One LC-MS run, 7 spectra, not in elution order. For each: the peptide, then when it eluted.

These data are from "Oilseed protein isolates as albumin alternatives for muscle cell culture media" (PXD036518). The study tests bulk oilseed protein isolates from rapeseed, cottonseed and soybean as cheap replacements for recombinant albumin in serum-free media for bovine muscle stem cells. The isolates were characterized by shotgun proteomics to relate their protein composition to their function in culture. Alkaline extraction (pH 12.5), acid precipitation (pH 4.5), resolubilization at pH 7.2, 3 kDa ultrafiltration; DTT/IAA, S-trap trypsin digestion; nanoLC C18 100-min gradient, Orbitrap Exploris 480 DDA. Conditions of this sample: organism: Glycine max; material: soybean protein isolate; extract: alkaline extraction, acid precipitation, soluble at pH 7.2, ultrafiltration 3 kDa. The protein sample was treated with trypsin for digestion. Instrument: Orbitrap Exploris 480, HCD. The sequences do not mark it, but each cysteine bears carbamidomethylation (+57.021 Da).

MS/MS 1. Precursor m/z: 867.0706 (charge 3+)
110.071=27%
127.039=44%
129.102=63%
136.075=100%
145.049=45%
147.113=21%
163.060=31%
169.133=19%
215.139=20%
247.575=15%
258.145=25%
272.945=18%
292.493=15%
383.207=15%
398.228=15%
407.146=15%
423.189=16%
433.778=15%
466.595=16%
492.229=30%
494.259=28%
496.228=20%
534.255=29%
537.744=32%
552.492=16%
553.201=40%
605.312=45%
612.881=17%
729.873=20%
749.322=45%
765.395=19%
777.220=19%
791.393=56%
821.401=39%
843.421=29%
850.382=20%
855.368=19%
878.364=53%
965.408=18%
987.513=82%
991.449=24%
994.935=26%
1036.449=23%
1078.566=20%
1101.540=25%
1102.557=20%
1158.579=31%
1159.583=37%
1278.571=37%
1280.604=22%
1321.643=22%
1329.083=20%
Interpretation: DEHGNPVELTDAYGNPVWLTDEK
Estimated probability: 0.99
Assignments:
110.071=27% <imm(H)>
127.039=44% <none>
129.102=63% <y1-H2O>
136.075=100% <imm(Y)>
145.049=45% <none>
147.113=21% <y1>
163.060=31% <none>
169.133=19% <none>
215.139=20% <int LT>
247.575=15% <none>
258.145=25% <y2-H2O>
272.945=18% <none>
292.493=15% <none>
383.207=15% <int PVW>
398.228=15% <none>
407.146=15% <none>
423.189=16% <none>
433.778=15% <none>
466.595=16% <none>
492.229=30% <y4>
494.259=28% <y8^2+>
496.228=20% <b9^2+>
534.255=29% <none>
537.744=32% <b10-H2O^2+>
552.492=16% <none>
553.201=40% <b5>
605.312=45% <y5>
612.881=17% <none>
729.873=20% <none>
749.322=45% <b7>
765.395=19% <none>
777.220=19% <none>
791.393=56% <y6>
821.401=39% <none>
843.421=29% <none>
850.382=20% <none>
855.368=19% <b16^2+>
878.364=53% <b8>
965.408=18% <none>
987.513=82% <y8>
991.449=24% <b9>
994.935=26% <none>
1036.449=23% <none>
1078.566=20% <none>
1101.540=25% <none>
1102.557=20% <none>
1158.579=31% <y10>
1159.583=37% <y10 isotope>
1278.571=37% <b12>
1280.604=22% <none>
1321.643=22% <y11>
1329.083=20% <none>
RT: 57.4 min

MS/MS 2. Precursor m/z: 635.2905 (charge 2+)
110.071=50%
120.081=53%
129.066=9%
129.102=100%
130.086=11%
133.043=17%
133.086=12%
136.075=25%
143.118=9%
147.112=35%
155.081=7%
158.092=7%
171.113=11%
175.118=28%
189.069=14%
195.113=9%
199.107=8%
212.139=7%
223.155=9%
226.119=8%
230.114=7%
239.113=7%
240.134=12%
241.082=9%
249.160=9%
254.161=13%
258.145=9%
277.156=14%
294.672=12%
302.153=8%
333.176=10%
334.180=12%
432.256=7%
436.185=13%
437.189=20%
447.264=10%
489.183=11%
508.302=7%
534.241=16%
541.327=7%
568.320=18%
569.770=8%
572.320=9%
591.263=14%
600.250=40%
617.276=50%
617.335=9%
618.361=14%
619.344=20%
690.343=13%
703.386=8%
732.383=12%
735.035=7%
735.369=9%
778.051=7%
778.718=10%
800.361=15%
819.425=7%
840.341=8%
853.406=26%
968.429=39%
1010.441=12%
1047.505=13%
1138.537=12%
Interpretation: MGIDYEEERK
Estimated probability: 0.99
Assignments:
110.071=50% <none>
120.081=53% <none>
129.066=9% <none>
129.102=100% <y1-H2O>
130.086=11% <y1-NH3>
133.043=17% <none>
133.086=12% <none>
136.075=25% <imm(Y)>
143.118=9% <none>
147.112=35% <y1>
155.081=7% <none>
158.092=7% <none>
171.113=11% <none>
175.118=28% <none>
189.069=14% <b2>
195.113=9% <none>
199.107=8% <none>
212.139=7% <none>
223.155=9% <none>
226.119=8% <none>
230.114=7% <none>
239.113=7% <none>
240.134=12% <none>
241.082=9% <none>
249.160=9% <none>
254.161=13% <none>
258.145=9% <none>
277.156=14% <none>
294.672=12% <none>
302.153=8% <b3>
333.176=10% <none>
334.180=12% <none>
432.256=7% <y3>
436.185=13% <none>
437.189=20% <none>
447.264=10% <none>
489.183=11% <none>
508.302=7% <none>
534.241=16% <none>
541.327=7% <none>
568.320=18% <none>
569.770=8% <y9^2+>
572.320=9% <none>
591.263=14% <none>
600.250=40% <none>
617.276=50% <none>
617.335=9% <none>
618.361=14% <none>
619.344=20% <none>
690.343=13% <y5>
703.386=8% <none>
732.383=12% <none>
735.035=7% <none>
735.369=9% <none>
778.051=7% <none>
778.718=10% <none>
800.361=15% <none>
819.425=7% <none>
840.341=8% <none>
853.406=26% <y6>
968.429=39% <y7>
1010.441=12% <none>
1047.505=13% <none>
1138.537=12% <y9>
RT: 33.5 min

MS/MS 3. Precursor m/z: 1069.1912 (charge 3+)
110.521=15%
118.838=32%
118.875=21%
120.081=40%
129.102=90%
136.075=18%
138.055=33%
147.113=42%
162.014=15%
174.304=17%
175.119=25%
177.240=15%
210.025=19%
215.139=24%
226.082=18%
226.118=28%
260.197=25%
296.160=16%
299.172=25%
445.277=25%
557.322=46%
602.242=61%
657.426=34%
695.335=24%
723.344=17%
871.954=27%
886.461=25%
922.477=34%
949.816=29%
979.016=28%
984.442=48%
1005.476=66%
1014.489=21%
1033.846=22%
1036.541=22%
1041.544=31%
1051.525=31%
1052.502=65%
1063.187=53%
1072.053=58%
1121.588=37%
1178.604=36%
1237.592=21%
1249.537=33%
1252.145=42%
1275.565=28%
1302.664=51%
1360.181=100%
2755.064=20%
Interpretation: [+42.0106]-SNDKDTFNVADLTSALNEDNRADLVNALK
Estimated probability: 0.99
Assignments:
110.521=15% <none>
118.838=32% <none>
118.875=21% <none>
120.081=40% <imm(F)>
129.102=90% <y1-H2O>
136.075=18% <none>
138.055=33% <none>
147.113=42% <y1>
162.014=15% <none>
174.304=17% <none>
175.119=25% <none>
177.240=15% <none>
210.025=19% <none>
215.139=24% <int LT>
226.082=18% <b2-H2O>
226.118=28% <none>
260.197=25% <y2>
296.160=16% <none>
299.172=25% <int ALN>
445.277=25% <y4>
557.322=46% <y10^2+>
602.242=61% <b5>
657.426=34% <y6>
695.335=24% <none>
723.344=17% <none>
871.954=27% <y16^2+>
886.461=25% <none>
922.477=34% <y17^2+>
949.816=29% <y26^3+>
979.016=28% <y18^2+>
984.442=48% <none>
1005.476=66% <none>
1014.489=21% <none>
1033.846=22% <none>
1036.541=22% <y19^2+>
1041.544=31% <none>
1051.525=31% <none>
1052.502=65% <none>
1063.187=53% <parent-H2O^3+>
1072.053=58% <y20^2+>
1121.588=37% <y21^2+>
1178.604=36% <y22^2+>
1237.592=21% <none>
1249.537=33% <b11>
1252.145=42% <y23^2+>
1275.565=28% <none>
1302.664=51% <y24^2+>
1360.181=100% <y25^2+>
2755.064=20% <none>
RT: 62.7 min

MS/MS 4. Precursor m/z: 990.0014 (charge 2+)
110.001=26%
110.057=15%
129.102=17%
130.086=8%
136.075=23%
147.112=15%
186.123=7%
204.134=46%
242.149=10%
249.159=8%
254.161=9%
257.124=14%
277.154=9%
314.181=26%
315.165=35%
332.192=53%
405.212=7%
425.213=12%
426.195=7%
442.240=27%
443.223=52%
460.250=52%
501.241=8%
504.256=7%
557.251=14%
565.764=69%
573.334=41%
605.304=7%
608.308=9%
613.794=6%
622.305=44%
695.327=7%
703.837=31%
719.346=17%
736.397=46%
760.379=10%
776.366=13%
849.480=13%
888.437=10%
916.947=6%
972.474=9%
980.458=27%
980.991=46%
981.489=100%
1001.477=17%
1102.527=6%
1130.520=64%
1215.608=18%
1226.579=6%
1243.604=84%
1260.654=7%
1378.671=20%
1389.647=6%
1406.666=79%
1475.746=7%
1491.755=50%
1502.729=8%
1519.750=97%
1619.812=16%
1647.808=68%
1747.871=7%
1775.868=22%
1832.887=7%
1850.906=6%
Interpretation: RPSYTNGPQEIYIQQGK
Estimated probability: 0.99
Assignments:
110.001=26% <none>
110.057=15% <none>
129.102=17% <y1-H2O>
130.086=8% <y1-NH3>
136.075=23% <imm(Y)>
147.112=15% <y1>
186.123=7% <y2-H2O>
204.134=46% <y2>
242.149=10% <int IQ>
249.159=8% <int IY-CO>
254.161=9% <b2>
257.124=14% <int QQ>
277.154=9% <int IY>
314.181=26% <y3-H2O>
315.165=35% <y3-NH3>
332.192=53% <y3>
405.212=7% <int YIQ>
425.213=12% <none>
426.195=7% <none>
442.240=27% <y4-H2O>
443.223=52% <y4-NH3>
460.250=52% <y4>
501.241=8% <b9^2+>
504.256=7% <b4>
557.251=14% <b10-NH3^2+>
565.764=69% <b10^2+>
573.334=41% <y5>
605.304=7% <b5>
608.308=9% <none>
613.794=6% <b11-NH3^2+>
622.305=44% <b11^2+>
695.327=7% <b12-NH3^2+>
703.837=31% <b12^2+>
719.346=17% <b6>
736.397=46% <y6>
760.379=10% <b13^2+>
776.366=13% <b7>
849.480=13% <y7>
888.437=10% <b15^2+>
916.947=6% <b16^2+>
972.474=9% <none>
980.458=27% <none>
980.991=46% <parent-H2O^2+>
981.489=100% <parent-NH3^2+>
1001.477=17% <b9>
1102.527=6% <a10>
1130.520=64% <b10>
1215.608=18% <a11>
1226.579=6% <b11-NH3>
1243.604=84% <b11>
1260.654=7% <y11>
1378.671=20% <a12>
1389.647=6% <b12-NH3>
1406.666=79% <b12>
1475.746=7% <y13>
1491.755=50% <a13>
1502.729=8% <b13-NH3>
1519.750=97% <b13>
1619.812=16% <a14>
1647.808=68% <b14>
1747.871=7% <a15>
1775.868=22% <b15>
1832.887=7% <b16>
1850.906=6% <none>
RT: 37.8 min

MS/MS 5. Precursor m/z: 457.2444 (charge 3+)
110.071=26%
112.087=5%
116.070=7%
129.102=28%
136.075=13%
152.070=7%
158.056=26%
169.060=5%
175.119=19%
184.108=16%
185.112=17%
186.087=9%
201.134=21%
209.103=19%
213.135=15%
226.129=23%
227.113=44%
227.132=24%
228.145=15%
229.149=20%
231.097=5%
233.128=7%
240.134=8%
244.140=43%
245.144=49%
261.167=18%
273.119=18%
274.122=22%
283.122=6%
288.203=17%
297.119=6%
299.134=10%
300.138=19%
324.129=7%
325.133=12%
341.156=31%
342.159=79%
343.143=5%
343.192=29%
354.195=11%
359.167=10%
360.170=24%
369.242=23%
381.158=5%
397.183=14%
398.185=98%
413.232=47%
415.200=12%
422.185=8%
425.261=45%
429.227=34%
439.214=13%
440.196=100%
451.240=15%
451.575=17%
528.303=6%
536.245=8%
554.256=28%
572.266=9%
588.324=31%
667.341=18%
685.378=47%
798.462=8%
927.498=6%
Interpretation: EGQKELPYHLR
Estimated probability: 0.99
Assignments:
110.071=26% <imm(H)>
112.087=5% <imm(R-NH3)>
116.070=7% <none>
129.102=28% <none>
136.075=13% <imm(Y)>
152.070=7% <none>
158.056=26% <none>
169.060=5% <b2-H2O>
175.119=19% <y1>
184.108=16% <none>
185.112=17% <none>
186.087=9% <none>
201.134=21% <none>
209.103=19% <none>
213.135=15% <y3^2+>
226.129=23% <none>
227.113=44% <none>
227.132=24% <none>
228.145=15% <none>
229.149=20% <none>
231.097=5% <none>
233.128=7% <none>
240.134=8% <none>
244.140=43% <none>
245.144=49% <none>
261.167=18% <none>
273.119=18% <none>
274.122=22% <none>
283.122=6% <none>
288.203=17% <y2>
297.119=6% <b3-H2O>
299.134=10% <none>
300.138=19% <none>
324.129=7% <none>
325.133=12% <none>
341.156=31% <none>
342.159=79% <none>
343.143=5% <none>
343.192=29% <y5^2+>
354.195=11% <none>
359.167=10% <none>
360.170=24% <none>
369.242=23% <none>
381.158=5% <none>
397.183=14% <none>
398.185=98% <int PYH>
413.232=47% <none>
415.200=12% <none>
422.185=8% <none>
425.261=45% <y3>
429.227=34% <none>
439.214=13% <none>
440.196=100% <none>
451.240=15% <parent-H2O^3+>
451.575=17% <parent-NH3^3+>
528.303=6% <y8^2+>
536.245=8% <none>
554.256=28% <b5-H2O>
572.266=9% <b5>
588.324=31% <y4>
667.341=18% <b6-H2O>
685.378=47% <y5>
798.462=8% <y6>
927.498=6% <y7>
RT: 32.7 min

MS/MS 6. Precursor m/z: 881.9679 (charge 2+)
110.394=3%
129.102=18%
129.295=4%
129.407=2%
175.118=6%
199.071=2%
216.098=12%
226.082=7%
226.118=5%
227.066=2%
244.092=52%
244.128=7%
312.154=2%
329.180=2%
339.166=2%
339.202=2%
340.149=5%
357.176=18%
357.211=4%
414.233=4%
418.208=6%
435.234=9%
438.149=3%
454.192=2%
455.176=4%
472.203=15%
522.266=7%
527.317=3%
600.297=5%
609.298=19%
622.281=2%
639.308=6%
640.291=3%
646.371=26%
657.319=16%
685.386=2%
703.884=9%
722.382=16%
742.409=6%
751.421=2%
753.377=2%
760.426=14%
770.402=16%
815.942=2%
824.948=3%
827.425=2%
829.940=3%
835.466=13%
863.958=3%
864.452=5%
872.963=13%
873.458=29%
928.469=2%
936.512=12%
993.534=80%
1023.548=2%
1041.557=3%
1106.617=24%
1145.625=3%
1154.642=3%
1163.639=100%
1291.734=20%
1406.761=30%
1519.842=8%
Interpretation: NELDKGIGTIISSPYR
Estimated probability: 0.99
Assignments:
110.394=3% <none>
129.102=18% <none>
129.295=4% <none>
129.407=2% <none>
175.118=6% <y1>
199.071=2% <none>
216.098=12% <a2>
226.082=7% <b2-H2O>
226.118=5% <none>
227.066=2% <b2-NH3>
244.092=52% <b2>
244.128=7% <int DK>
312.154=2% <none>
329.180=2% <a3>
339.166=2% <b3-H2O>
339.202=2% <none>
340.149=5% <b3-NH3>
357.176=18% <b3>
357.211=4% <int LDK>
414.233=4% <int LDKG>
418.208=6% <y3-NH3>
435.234=9% <y3>
438.149=3% <none>
454.192=2% <b4-H2O>
455.176=4% <b4-NH3>
472.203=15% <b4>
522.266=7% <y4>
527.317=3% <none>
600.297=5% <b5>
609.298=19% <y5>
622.281=2% <none>
639.308=6% <b6-H2O>
640.291=3% <b6-NH3>
646.371=26% <y12^2+>
657.319=16% <b6>
685.386=2% <none>
703.884=9% <y13^2+>
722.382=16% <y6>
742.409=6% <a7>
751.421=2% <y14-H2O^2+>
753.377=2% <b7-NH3>
760.426=14% <y14^2+>
770.402=16% <b7>
815.942=2% <y15-H2O^2+>
824.948=3% <y15^2+>
827.425=2% <b8>
829.940=3% <none>
835.466=13% <y7>
863.958=3% <none>
864.452=5% <none>
872.963=13% <parent-H2O^2+>
873.458=29% <parent-NH3^2+>
928.469=2% <b9>
936.512=12% <y8>
993.534=80% <y9>
1023.548=2% <b10-H2O>
1041.557=3% <b10>
1106.617=24% <y10>
1145.625=3% <y11-H2O>
1154.642=3% <b11>
1163.639=100% <y11>
1291.734=20% <y12>
1406.761=30% <y13>
1519.842=8% <y14>
RT: 48.9 min

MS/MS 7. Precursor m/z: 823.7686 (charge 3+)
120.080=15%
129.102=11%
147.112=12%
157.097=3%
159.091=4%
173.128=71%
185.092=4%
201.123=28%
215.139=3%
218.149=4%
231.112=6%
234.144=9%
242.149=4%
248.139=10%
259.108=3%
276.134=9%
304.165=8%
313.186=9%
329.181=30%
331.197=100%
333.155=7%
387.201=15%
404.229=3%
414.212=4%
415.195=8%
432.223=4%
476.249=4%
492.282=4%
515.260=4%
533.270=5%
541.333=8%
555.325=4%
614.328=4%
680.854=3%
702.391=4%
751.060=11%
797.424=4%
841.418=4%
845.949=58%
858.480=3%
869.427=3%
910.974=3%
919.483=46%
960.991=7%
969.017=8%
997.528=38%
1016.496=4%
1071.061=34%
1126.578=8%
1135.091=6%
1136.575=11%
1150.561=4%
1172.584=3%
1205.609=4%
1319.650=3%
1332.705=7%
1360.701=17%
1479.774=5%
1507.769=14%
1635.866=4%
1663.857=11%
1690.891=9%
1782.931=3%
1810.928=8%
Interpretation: SIQFGVFPSTLRPGCPPSPIPSK
Estimated probability: 0.99
Assignments:
120.080=15% <imm(F)>
129.102=11% <y1-H2O>
147.112=12% <y1>
157.097=3% <y3-H2O^2+>
159.091=4% <none>
173.128=71% <a2>
185.092=4% <int PS>
201.123=28% <b2>
215.139=3% <int TL>
218.149=4% <none>
231.112=6% <none>
234.144=9% <y2>
242.149=4% <int IQ>
248.139=10% <int QF-CO>
259.108=3% <none>
276.134=9% <int QF>
304.165=8% <int FGV>
313.186=9% <y3-H2O>
329.181=30% <b3>
331.197=100% <y3>
333.155=7% <int QFG>
387.201=15% <none>
404.229=3% <none>
414.212=4% <none>
415.195=8% <none>
432.223=4% <int QFGV>
476.249=4% <b4>
492.282=4% <int PPSPI>
515.260=4% <b5-H2O>
533.270=5% <b5>
541.333=8% <y5>
555.325=4% <int PSTLR>
614.328=4% <b6-H2O>
680.854=3% <none>
702.391=4% <none>
751.060=11% <none>
797.424=4% <y15^2+>
841.418=4% <none>
845.949=58% <y16^2+>
858.480=3% <none>
869.427=3% <none>
910.974=3% <y17-NH3^2+>
919.483=46% <y17^2+>
960.991=7% <none>
969.017=8% <y18^2+>
997.528=38% <y19^2+>
1016.496=4% <none>
1071.061=34% <y20^2+>
1126.578=8% <y21-NH3^2+>
1135.091=6% <y21^2+>
1136.575=11% <y11>
1150.561=4% <none>
1172.584=3% <none>
1205.609=4% <none>
1319.650=3% <none>
1332.705=7% <none>
1360.701=17% <none>
1479.774=5% <none>
1507.769=14% <none>
1635.866=4% <none>
1663.857=11% <none>
1690.891=9% <y16>
1782.931=3% <none>
1810.928=8% <none>
RT: 54.7 min